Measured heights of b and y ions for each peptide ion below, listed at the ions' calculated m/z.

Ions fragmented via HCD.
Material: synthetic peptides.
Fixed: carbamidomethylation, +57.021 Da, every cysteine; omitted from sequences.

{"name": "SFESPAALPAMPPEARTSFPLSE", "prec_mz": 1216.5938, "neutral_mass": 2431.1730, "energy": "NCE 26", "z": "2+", "msms": [[235.11, 32, "b2"], [364.15, 33, "b3"], [445.23, 231, "y4"], [451.18, 49, "b4"], [548.24, 15, "b5"], [592.30, 41, "y5"], [619.27, 56, "b6"], [665.84, 31, "y12^2"], [690.31, 253, "b7"], [780.38, 8, "y7"], [803.39, 640, "b8"], [815.40, 48, "y15^2"], [871.94, 26, "y16^2"], [900.45, 15, "b9"], [936.48, 24, "y8"], [971.48, 62, "b10"], [991.51, 92, "y19^2"], [994.48, 14, "b19^2"], [1007.52, 37, "y9"], [1035.02, 24, "y20^2"], [1043.01, 6, "b20^2"], [1099.54, 16, "y21^2"], [1099.55, 16, "b21^2"], [1102.52, 300, "b11"], [1136.56, 11, "y10"], [1143.07, 12, "b22^2"], [1199.58, 16, "b12"], [1233.61, 43, "y11"], [1330.66, 930, "y12"], [1461.70, 69, "y13"], [1532.74, 34, "y14"], [1629.79, 999, "y15"], [1652.81, 6, "b16"], [1742.88, 97, "y16"], [1813.92, 29, "y17"], [1840.89, 6, "b18"], [1884.95, 9, "y18"], [1982.01, 17, "y19"], [1987.96, 43, "b19"]]}

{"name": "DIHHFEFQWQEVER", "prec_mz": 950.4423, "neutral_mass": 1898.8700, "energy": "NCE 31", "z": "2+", "msms": [[175.12, 208, "y1"], [229.12, 10, "b2"], [304.16, 52, "y2"], [366.18, 999, "b3"], [403.23, 121, "y3"], [503.24, 300, "b4"], [532.27, 61, "y4"], [650.30, 143, "b5"], [660.33, 102, "y5"], [684.81, 12, "b10^2"], [749.33, 20, "b11^2"], [767.86, 420, "y11^2"], [779.35, 116, "b6"], [836.39, 338, "y12^2"], [846.41, 188, "y6"], [892.93, 93, "y13^2"], [926.42, 49, "b7"], [974.47, 151, "y7"], [1054.47, 62, "b8"], [1121.54, 321, "y8"], [1240.55, 15, "b9"], [1250.58, 440, "y9"], [1368.61, 12, "b10"], [1397.65, 738, "y10"], [1497.65, 14, "b11"], [1534.71, 417, "y11"]]}

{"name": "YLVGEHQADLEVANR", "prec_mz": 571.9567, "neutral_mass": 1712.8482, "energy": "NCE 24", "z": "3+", "msms": [[175.12, 6, "y1"], [180.60, 1, "y3^2"], [230.14, 12, "y4^2"], [277.15, 282, "b2"], [289.16, 18, "y2"], [294.66, 3, "y5^2"], [350.18, 1, "b6^2"], [351.20, 12, "y6^2"], [360.20, 81, "y3"], [376.22, 23, "b3"], [408.71, 1, "y7^2"], [414.21, 6, "b7^2"], [433.24, 2, "b4"], [444.23, 1, "y8^2"], [449.72, 6, "b8^2"], [459.27, 110, "y4"], [507.24, 33, "b9^2"], [508.26, 3, "y9^2"], [562.29, 2, "b5"], [563.78, 17, "b10^2"], [576.79, 49, "y10^2"], [588.31, 79, "y5"], [628.30, 35, "b11^2"], [641.31, 15, "y11^2"], [669.82, 277, "y12^2"], [677.84, 6, "b12^2"], [699.35, 5, "b6"], [701.39, 30, "y6"], [713.35, 1, "b13^2"], [719.36, 999, "y13^2"], [775.90, 114, "y14^2"], [816.42, 22, "y7"], [827.40, 2, "b7"], [887.46, 23, "y8"], [898.44, 4, "b8"], [1013.47, 26, "b9"], [1015.52, 12, "y9"], [1126.55, 12, "b10"], [1152.58, 1, "y10"], [1255.60, 13, "b11"]]}

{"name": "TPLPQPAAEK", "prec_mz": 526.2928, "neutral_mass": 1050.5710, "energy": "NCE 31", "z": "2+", "msms": [[147.11, 184, "y1"], [199.11, 361, "b2"], [258.14, 38, "y5^2"], [276.16, 27, "y2"], [312.19, 300, "b3"], [347.19, 24, "y3"], [370.70, 379, "y7^2"], [427.24, 151, "y8^2"], [475.77, 138, "y9^2"], [515.28, 360, "y5"], [643.34, 46, "y6"], [740.39, 999, "y7"], [853.48, 170, "y8"]]}

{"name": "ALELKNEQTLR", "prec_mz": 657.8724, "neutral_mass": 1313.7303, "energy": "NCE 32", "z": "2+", "msms": [[175.12, 176, "y1"], [185.13, 557, "b2"], [288.20, 43, "y2"], [314.17, 622, "b3"], [389.25, 59, "y3"], [427.26, 97, "b4"], [444.75, 219, "y7^2"], [501.29, 387, "y8^2"], [514.27, 11, "b9^2"], [517.31, 153, "y4"], [555.35, 19, "b5"], [565.81, 286, "y9^2"], [622.35, 163, "y10^2"], [646.35, 201, "y5"], [669.39, 41, "b6"], [760.39, 999, "y6"], [798.44, 30, "b7"], [888.49, 684, "y7"], [926.49, 15, "b8"], [1001.57, 331, "y8"], [1027.54, 9, "b9"], [1130.62, 294, "y9"], [1140.63, 9, "b10"], [1243.70, 7, "y10"]]}

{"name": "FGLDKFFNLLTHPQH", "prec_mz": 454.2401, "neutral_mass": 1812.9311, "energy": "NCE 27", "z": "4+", "msms": [[156.08, 245, "y1"], [191.10, 38, "y3^2"], [205.10, 168, "b2"], [259.63, 58, "y4^2"], [284.14, 30, "y2"], [310.15, 96, "y5^2"], [318.18, 15, "b3"], [354.69, 13, "b6^2"], [366.69, 124, "y6^2"], [381.19, 379, "y3"], [423.24, 95, "y7^2"], [433.21, 23, "b4"], [461.25, 75, "y11^3"], [480.26, 89, "y8^2"], [485.25, 13, "b8^2"], [499.59, 140, "y12^3"], [518.25, 80, "y4"], [537.29, 283, "y13^3"], [553.79, 100, "y9^2"], [556.29, 999, "y14^3"], [561.30, 41, "b5"], [619.29, 242, "y5"], [627.32, 140, "y10^2"], [691.37, 65, "y11^2"], [708.37, 81, "b6"], [732.38, 173, "y6"], [748.89, 117, "y12^2"], [845.46, 37, "y7"], [855.44, 14, "b7"], [959.51, 26, "y8"], [969.48, 15, "b8"]]}

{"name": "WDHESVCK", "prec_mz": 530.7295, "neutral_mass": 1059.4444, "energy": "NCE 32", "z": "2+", "msms": [[147.11, 340, "y1"], [302.11, 86, "b2"], [307.14, 478, "y2"], [380.18, 999, "y6^2"], [406.21, 54, "y3"], [437.69, 332, "y7^2"], [439.17, 153, "b3"], [493.24, 260, "y4"], [568.22, 128, "b4"], [622.29, 338, "y5"], [655.25, 103, "b5"], [754.32, 132, "b6"], [759.35, 419, "y6"], [874.37, 362, "y7"], [914.35, 56, "b7"]]}

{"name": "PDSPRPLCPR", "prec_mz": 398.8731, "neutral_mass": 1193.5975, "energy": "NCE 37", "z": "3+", "msms": [[175.12, 149, "y1"], [213.09, 117, "b2"], [272.17, 142, "y2"], [277.14, 7, "b5^2"], [300.12, 30, "b3"], [321.67, 67, "y5^2"], [397.17, 6, "b4"], [399.72, 27, "y6^2"], [432.20, 98, "y3"], [448.25, 197, "y7^2"], [491.77, 729, "y8^2"], [545.29, 98, "y4"], [549.28, 414, "y9^2"], [642.34, 999, "y5"], [923.44, 12, "b8"]]}

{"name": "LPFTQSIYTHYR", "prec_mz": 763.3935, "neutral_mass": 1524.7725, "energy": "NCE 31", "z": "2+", "msms": [[175.12, 168, "y1"], [211.14, 392, "b2"], [338.18, 109, "y2"], [358.21, 166, "b3"], [459.26, 109, "b4"], [475.24, 175, "y3"], [576.29, 267, "y4"], [584.79, 145, "y9^2"], [587.32, 49, "b5"], [658.33, 63, "y10^2"], [674.35, 44, "b6"], [706.85, 931, "y11^2"], [739.35, 584, "y5"], [852.44, 294, "y6"], [939.47, 999, "y7"], [1067.53, 598, "y8"], [1168.57, 786, "y9"], [1315.64, 650, "y10"]]}

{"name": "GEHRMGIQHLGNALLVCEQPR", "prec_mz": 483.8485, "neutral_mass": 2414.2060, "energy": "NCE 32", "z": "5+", "msms": [[136.59, 18, "y2^2"], [175.12, 91, "y1"], [187.07, 7, "b2"], [272.17, 250, "y2"], [345.16, 103, "y5^2"], [387.20, 9, "b10^3"], [391.19, 10, "b7^2"], [394.69, 22, "y6^2"], [400.23, 200, "y3"], [406.20, 25, "b11^3"], [444.22, 300, "b12^3"], [455.22, 13, "b8^2"], [467.90, 361, "b13^3"], [480.23, 13, "b4"], [505.59, 17, "b14^3"], [523.75, 92, "b9^2"], [529.27, 356, "y4"], [543.29, 11, "b15^3"], [543.29, 11, "y9^2"], [576.31, 11, "b16^3"], [580.29, 82, "b10^2"], [608.80, 63, "b11^2"], [665.83, 370, "b12^2"], [689.30, 645, "y5"], [701.34, 999, "b13^2"], [757.89, 498, "b14^2"], [781.38, 13, "b7"], [788.37, 132, "y6"], [814.43, 160, "b15^2"], [901.46, 22, "y7"], [909.44, 28, "b8"], [1046.49, 14, "b9"]]}

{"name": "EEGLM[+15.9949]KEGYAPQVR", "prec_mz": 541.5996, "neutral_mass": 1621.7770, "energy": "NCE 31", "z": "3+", "msms": [[175.12, 103, "y1"], [250.15, 440, "y4^2"], [259.09, 34, "b2"], [274.19, 35, "y2"], [285.67, 60, "y5^2"], [402.25, 64, "y3"], [499.30, 999, "y4"], [524.28, 63, "y9^2"], [570.34, 216, "y5"], [597.80, 138, "y10^2"], [654.34, 69, "y11^2"], [682.85, 215, "y12^2"], [733.40, 71, "y6"], [747.37, 35, "y13^2"], [790.42, 102, "y7"], [919.46, 70, "y8"]]}

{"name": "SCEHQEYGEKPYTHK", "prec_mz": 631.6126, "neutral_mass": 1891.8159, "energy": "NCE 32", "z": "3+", "msms": [[147.11, 266, "y1"], [248.07, 247, "b2"], [284.17, 209, "y2"], [323.17, 105, "y5^2"], [377.11, 39, "b3"], [385.22, 126, "y3"], [386.14, 42, "b6^2"], [387.22, 82, "y6^2"], [467.67, 20, "b7^2"], [480.25, 62, "y8^2"], [514.17, 214, "b4"], [548.28, 93, "y4"], [561.78, 197, "y9^2"], [624.75, 22, "b10^2"], [642.23, 256, "b5"], [645.34, 999, "y5"], [690.33, 96, "y11^2"], [754.81, 14, "b12^2"], [758.86, 295, "y12^2"], [771.27, 448, "b6"], [773.43, 98, "y6"], [805.33, 80, "b13^2"], [823.38, 211, "y13^2"], [873.86, 187, "b14^2"], [902.47, 32, "y7"], [903.40, 38, "y14^2"], [934.34, 177, "b7"], [959.49, 115, "y8"], [991.36, 168, "b8"], [1120.40, 399, "b9"], [1248.49, 52, "b10"], [1251.60, 53, "y10"], [1379.66, 25, "y11"], [1609.66, 13, "b13"]]}

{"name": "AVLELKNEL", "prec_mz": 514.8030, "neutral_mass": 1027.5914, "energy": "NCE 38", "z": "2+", "msms": [[132.10, 182, "y1"], [171.11, 999, "b2"], [261.14, 19, "y2"], [284.20, 144, "b3"], [375.19, 156, "y3"], [413.24, 92, "b4"], [449.26, 30, "b8^2"], [503.28, 566, "y4"], [526.32, 17, "b5"], [616.37, 444, "y5"], [654.42, 9, "b6"], [745.41, 211, "y6"], [768.46, 29, "b7"], [858.49, 105, "y7"], [897.50, 17, "b8"]]}

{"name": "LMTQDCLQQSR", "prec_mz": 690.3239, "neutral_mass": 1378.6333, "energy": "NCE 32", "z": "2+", "msms": [[175.12, 136, "y1"], [245.13, 369, "b2"], [262.15, 271, "y2"], [346.18, 87, "b3"], [390.21, 339, "y3"], [396.20, 14, "y6^2"], [453.71, 7, "y7^2"], [517.74, 49, "y8^2"], [518.27, 443, "y4"], [568.26, 80, "y9^2"], [589.27, 24, "b5"], [631.35, 264, "y5"], [633.78, 13, "y10^2"], [749.30, 15, "b6"], [791.38, 565, "y6"], [862.38, 10, "b7"], [906.41, 999, "y7"], [1034.47, 402, "y8"], [1118.50, 82, "b9"], [1135.52, 852, "y9"], [1266.56, 70, "y10"]]}